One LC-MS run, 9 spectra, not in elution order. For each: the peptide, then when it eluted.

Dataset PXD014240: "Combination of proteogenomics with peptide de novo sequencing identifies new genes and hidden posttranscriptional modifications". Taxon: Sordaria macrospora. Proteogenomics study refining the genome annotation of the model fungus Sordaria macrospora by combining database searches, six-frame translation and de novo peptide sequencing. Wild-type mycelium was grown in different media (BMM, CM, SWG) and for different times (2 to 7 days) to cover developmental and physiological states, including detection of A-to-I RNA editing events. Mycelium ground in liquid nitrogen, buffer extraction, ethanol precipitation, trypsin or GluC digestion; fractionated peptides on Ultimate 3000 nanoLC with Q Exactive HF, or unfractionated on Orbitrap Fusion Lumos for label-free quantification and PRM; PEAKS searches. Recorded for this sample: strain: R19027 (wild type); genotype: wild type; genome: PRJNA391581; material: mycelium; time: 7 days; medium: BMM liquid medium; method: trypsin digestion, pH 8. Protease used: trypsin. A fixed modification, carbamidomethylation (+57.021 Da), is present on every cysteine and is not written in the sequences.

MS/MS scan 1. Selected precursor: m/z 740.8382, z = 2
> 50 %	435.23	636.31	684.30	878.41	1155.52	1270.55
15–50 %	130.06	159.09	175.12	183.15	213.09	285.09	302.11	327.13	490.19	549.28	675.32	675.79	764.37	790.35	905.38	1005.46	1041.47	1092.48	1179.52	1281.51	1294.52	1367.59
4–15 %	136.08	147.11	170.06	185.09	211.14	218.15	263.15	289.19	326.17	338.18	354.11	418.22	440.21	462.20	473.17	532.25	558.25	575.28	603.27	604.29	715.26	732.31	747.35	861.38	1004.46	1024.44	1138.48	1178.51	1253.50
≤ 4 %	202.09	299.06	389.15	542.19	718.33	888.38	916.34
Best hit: LPDNYNQSNPYR
Confidence in the match: fairly high, 90%
Fragment assignments: y(1) +R 175.12, y(2) +Y 338.18, y(3) +P 435.23, y(4) +N 549.28, y(5) +S 636.31, y(6) +Q 764.37, y(7) +N 878.41, y(8) +Y 1041.47, y(9) +N 1155.52, y(10) +D 1270.55, y(11) +P 1367.59, y(11)++ 684.30, b(2) +LP 211.14, b(3) +D 326.17, b(4) +N 440.21, b(5) +Y 603.27, y(4)-NH3 532.25, y(6)-NH3 747.35, y(7)-NH3 861.38, y(8)-NH3 1024.44, y(11)-NH3++ 675.79, a(2) 183.15, a(5) 575.28, internal-PD-CO 185.09, internal-PD 213.09, internal-PDN 327.13, internal-SNPY 462.20, internal-PDNY 490.19, imm Y 136.08
Elution time: 26.3 minutes

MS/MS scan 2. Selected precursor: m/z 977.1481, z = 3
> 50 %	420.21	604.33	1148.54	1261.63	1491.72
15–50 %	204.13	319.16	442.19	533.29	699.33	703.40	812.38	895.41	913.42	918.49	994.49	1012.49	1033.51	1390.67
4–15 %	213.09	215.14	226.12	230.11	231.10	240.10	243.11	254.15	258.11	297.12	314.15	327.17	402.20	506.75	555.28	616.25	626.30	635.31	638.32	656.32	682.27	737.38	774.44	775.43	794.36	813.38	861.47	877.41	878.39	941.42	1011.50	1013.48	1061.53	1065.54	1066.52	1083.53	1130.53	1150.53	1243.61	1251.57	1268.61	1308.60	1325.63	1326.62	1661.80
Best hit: QEPQTDLTVANAGLTEIDDGSAVALTN(deam)GK
Confidence in the match: high, 99%
Fragment assignments: y(2) +GK 204.13, y(3) +N(deam) 319.16, y(4) +T 420.21, y(5) +L 533.29, y(6) +A 604.33, y(7) +V 703.40, y(8) +A 774.44, y(9) +S 861.47, y(10) +G 918.49, y(11) +D 1033.51, y(12) +D 1148.54, y(13) +I 1261.63, y(14) +E 1390.67, y(15) +T 1491.72, b(2) +QE 258.11, b(7) 812.38, b(8) +T 913.42, b(9) +V 1012.49, b(10) +A 1083.53, b(12) +NA 1268.61, b(13) +G 1325.63, y(4)-H2O 402.20, y(12)-H2O 1130.53, y(13)-H2O 1243.61, b(2)-H2O 240.10, b(6)-NH3 682.27, b(7)-H2O 794.36, b(8)-H2O 895.41, b(9)-H2O 994.49, b(13)-NH3 1308.60, a(2) 230.11, a(3) 327.17, internal-TE-H2O 213.09, internal-LT 215.14, internal-PQ 226.12, internal-TE 231.10, internal-NAG 243.11, internal-ANAG 314.15, internal-PQTD 442.19, internal-PQTDL 555.28, internal-PQTDLT 656.32
Elution time: 76.5 minutes

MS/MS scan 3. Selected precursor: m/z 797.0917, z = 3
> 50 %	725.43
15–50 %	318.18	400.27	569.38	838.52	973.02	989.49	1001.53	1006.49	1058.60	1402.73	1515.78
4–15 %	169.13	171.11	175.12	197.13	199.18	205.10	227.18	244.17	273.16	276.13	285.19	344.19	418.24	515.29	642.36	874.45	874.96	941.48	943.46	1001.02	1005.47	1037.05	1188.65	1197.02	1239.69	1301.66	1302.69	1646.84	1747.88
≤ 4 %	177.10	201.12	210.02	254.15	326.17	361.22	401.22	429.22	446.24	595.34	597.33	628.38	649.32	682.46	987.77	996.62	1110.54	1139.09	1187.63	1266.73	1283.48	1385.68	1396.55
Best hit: LGFAGPVTMITNEGYLPIDRPK
Confidence in the match: high, 99%
Fragment assignments: y(2) +PK 244.17, y(3) +R 400.27, y(4) +D 515.29, y(5) +I 628.38, y(6) +P 725.43, y(7) +L 838.52, y(9) +GY 1058.60, y(10) +E 1187.63, y(12) +TN 1402.73, y(14) +MI 1646.84, y(15) +T 1747.88, y(18)++ +GPV 1001.02, b(2) +LG 171.11, b(3) +F 318.18, b(5) +AG 446.24, b(7) +PV 642.36, b(9) +TM 874.45, a(5) 418.24, internal-PV-CO 169.13, internal-GF-CO 177.10, internal-PV 197.13, internal-VT 201.12, internal-GF 205.10, internal-GPV 254.15, internal-GFA 276.13, internal-PID 326.17, internal-PVTM 429.22, y(10) 13C 1188.65
Elution time: 78.8 minutes

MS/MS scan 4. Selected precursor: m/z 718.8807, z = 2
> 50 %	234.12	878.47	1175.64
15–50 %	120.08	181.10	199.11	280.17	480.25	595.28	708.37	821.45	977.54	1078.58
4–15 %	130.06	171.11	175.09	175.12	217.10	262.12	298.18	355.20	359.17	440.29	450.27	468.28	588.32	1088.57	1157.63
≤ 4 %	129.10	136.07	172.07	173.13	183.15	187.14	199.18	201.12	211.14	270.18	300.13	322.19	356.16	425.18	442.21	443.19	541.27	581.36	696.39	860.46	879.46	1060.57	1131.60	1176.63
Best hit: NFPTVGLIDGTFR
Confidence in the match: high, 99%
Fragment assignments: y(1) +R 175.12, y(2) +F 322.19, y(4) +GT 480.25, y(5) +D 595.28, y(6) +I 708.37, y(7) +L 821.45, y(8) +G 878.47, y(9) +V 977.54, y(10) +T 1078.58, y(11) +P 1175.64, y(11)++ 588.32, b(2) +NF 262.12, b(3) +P 359.17, y(8)-H2O 860.46, y(10)-H2O 1060.57, y(11)-H2O 1157.63, b(4)-H2O 442.21, b(4)-NH3 443.19, b(5)-H2O 541.27, a(2) 234.12, internal-GL 171.11, internal-TV-CO 173.13, internal-PT-H2O 181.10, internal-PT 199.11, internal-TV 201.12, internal-VGL 270.18, internal-PTV-H2O 280.17, internal-PTV 298.18, internal-PTVG 355.20, internal-PTVGL 468.28, internal-PTVGLI 581.36, imm F 120.08
Elution time: 74.2 minutes

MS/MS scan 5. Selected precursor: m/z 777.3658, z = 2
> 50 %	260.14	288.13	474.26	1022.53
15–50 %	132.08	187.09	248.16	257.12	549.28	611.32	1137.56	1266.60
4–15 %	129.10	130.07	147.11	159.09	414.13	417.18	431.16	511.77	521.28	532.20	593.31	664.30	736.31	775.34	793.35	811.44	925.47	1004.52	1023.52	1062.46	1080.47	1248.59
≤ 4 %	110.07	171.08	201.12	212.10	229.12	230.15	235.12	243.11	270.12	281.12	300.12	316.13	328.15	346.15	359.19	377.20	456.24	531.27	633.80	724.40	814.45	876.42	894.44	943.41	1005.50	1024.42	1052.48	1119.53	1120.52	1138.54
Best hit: TWEDPNSIHPETK
Confidence in the match: high, 99%
Fragment assignments: y(1) +K 147.11, y(2) +T 248.16, y(3) +E 377.20, y(4) +P 474.26, y(5) +H 611.32, y(6) +I 724.40, y(7) +S 811.44, y(8) +N 925.47, y(9) +P 1022.53, y(9)++ 511.77, y(10) +D 1137.56, y(11) +E 1266.60, y(11)++ 633.80, b(2) +TW 288.13, b(3) +E 417.18, b(4) +D 532.20, b(8) 943.41, b(9) +H 1080.47, y(1)-H2O 129.10, y(2)-H2O 230.15, y(3)-H2O 359.19, y(4)-H2O 456.24, y(5)-H2O 593.31, y(9)-H2O 1004.52, y(9)-NH3 1005.50, y(10)-NH3 1120.52, y(11)-H2O 1248.59, b(2)-H2O 270.12, b(9)-H2O 1062.46, a(2) 260.14, a(9) 1052.48, internal-SI 201.12, internal-PN 212.10, internal-HP 235.12, internal-WE 316.13, internal-PET 328.15, internal-WED 431.16, internal-PNSIH 549.28, imm H 110.07, imm W 159.09
Elution time: 25.8 minutes

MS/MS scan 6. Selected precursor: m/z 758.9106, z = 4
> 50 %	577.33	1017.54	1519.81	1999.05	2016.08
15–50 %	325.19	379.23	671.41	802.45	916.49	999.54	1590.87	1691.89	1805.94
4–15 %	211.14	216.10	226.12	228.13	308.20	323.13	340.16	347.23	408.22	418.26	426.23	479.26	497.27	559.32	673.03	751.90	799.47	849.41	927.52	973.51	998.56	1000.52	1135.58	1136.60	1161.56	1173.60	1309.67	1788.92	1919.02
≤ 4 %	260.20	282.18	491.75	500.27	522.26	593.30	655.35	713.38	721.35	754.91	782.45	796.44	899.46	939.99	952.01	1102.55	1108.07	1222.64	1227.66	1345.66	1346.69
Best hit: PPIAPTPQNTPLNTAPISSHAQQPGVASIK
Confidence in the match: high, 99%
Fragment assignments: y(2) +IK 260.20, y(3) +S 347.23, y(4) +A 418.26, y(7) +PGV 671.41, y(8) +Q 799.47, y(9) +Q 927.52, y(10) +A 998.56, y(12) +SH 1222.64, y(12)+++ 408.22, y(13) +S 1309.67, y(13)++ 655.35, y(15) +PI 1519.81, y(16) +A 1590.87, y(17) +T 1691.89, y(18) +N 1805.94, y(19) +L 1919.02, y(20) +P 2016.08, b(3) +PPI 308.20, b(4) +A 379.23, b(6) +PT 577.33, b(8) +PQ 802.45, b(9) +N 916.49, b(10) +T 1017.54, b(12) +PL 1227.66, y(8)-NH3 782.45, y(15)-NH3++ 751.90, y(18)-NH3 1788.92, y(20)-NH3 1999.05, b(6)-H2O 559.32, b(9)-NH3 899.46, b(10)-H2O 999.54, b(10)-NH3 1000.52, internal-NT 216.10, internal-PQ 226.12, internal-LN 228.13, internal-PIA 282.18, internal-PLN 325.19, internal-PQN 340.16, internal-NTPL 426.23, internal-PLNTA 497.27, internal-PISSH 522.26, internal-PISSHA 593.30
Elution time: 55.1 minutes

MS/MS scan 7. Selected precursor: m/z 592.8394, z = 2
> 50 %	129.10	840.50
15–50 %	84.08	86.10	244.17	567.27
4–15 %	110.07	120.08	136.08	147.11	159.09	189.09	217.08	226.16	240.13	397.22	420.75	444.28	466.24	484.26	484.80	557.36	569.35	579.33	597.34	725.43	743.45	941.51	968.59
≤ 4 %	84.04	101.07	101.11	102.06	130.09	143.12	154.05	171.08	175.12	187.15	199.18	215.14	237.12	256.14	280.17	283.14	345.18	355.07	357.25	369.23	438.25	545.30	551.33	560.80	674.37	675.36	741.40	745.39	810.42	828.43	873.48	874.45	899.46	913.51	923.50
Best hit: SEKPWISLPK
Confidence in the match: high, 99%
Fragment assignments: y(1) +K 147.11, y(2) +P 244.17, y(3) +L 357.25, y(4) +S 444.28, y(5) +I 557.36, y(6) +W 743.45, y(7) +P 840.50, y(7)++ 420.75, y(8) +K 968.59, y(8)++ 484.80, b(2) +SE 217.08, b(3) +K 345.18, b(6) +PWI 741.40, b(7) +S 828.43, b(8) +L 941.51, y(1)-H2O 129.10, y(1)-NH3 130.09, y(2)-H2O 226.16, y(6)-H2O 725.43, b(7)-H2O 810.42, b(8)-H2O 923.50, a(2) 189.09, internal-PWI 397.22, internal-PWIS 484.26, internal-PWISL 597.34, imm E-H2O 84.04, imm K-NH3 84.08, imm L/I 86.10, imm K 101.11, imm E 102.06, imm W 159.09
Elution time: 38.7 minutes

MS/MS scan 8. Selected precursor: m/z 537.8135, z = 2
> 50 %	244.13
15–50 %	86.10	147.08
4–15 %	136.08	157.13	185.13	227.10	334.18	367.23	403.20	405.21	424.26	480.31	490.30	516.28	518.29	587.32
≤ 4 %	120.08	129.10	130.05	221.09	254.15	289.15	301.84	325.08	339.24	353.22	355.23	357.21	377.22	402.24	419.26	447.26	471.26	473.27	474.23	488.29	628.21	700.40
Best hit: ALLGYISIPQ
Confidence in the match: high, 99%
Fragment assignments: y(1) +Q 147.08, y(2) +P 244.13, y(3) +I 357.21, b(2) +AL 185.13, b(4) +LG 355.23, b(5) +Y 518.29, y(1)-NH3 130.05, y(2)-NH3 227.10, b(7)-H2O 700.40, a(2) 157.13, a(5) 490.30, internal-GY 221.09, internal-LGY 334.18, internal-LLGY 447.26, imm L/I 86.10, imm Y 136.08
Elution time: 86.3 minutes

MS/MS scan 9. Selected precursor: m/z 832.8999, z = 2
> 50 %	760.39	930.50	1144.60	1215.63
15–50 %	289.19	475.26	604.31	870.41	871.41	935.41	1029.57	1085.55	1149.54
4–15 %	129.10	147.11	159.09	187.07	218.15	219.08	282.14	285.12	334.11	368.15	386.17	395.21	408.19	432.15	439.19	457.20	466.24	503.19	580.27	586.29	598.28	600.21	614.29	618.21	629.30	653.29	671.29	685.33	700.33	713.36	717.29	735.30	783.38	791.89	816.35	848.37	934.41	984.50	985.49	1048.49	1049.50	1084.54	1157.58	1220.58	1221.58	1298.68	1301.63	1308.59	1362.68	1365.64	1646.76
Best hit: GSGTM(ox)ADVVAGVEWAAK
Confidence in the match: high, 99%
Fragment assignments: y(1) +K 147.11, y(2) +A 218.15, y(3) +A 289.19, y(4) +W 475.26, y(5) +E 604.31, y(7) +GV 760.39, y(9) +VA 930.50, y(10) +V 1029.57, y(11) +D 1144.60, y(12) +A 1215.63, y(13) +M(ox) 1362.68, b(8) 735.30, y(1)-H2O 129.10, y(5)-H2O 586.29, b(4)-H2O 285.12, b(5)-CH4SO 386.17, b(5)-H2O 432.15, b(6)-CH4SO 457.20, b(6)-H2O 503.19, b(7)-H2O 618.21, b(8)-H2O 717.29, b(9)-H2O 816.35, internal-AD 187.07, internal-M(ox)A 219.08, internal-M(ox)AD 334.11, imm W 159.09
Elution time: 53.3 minutes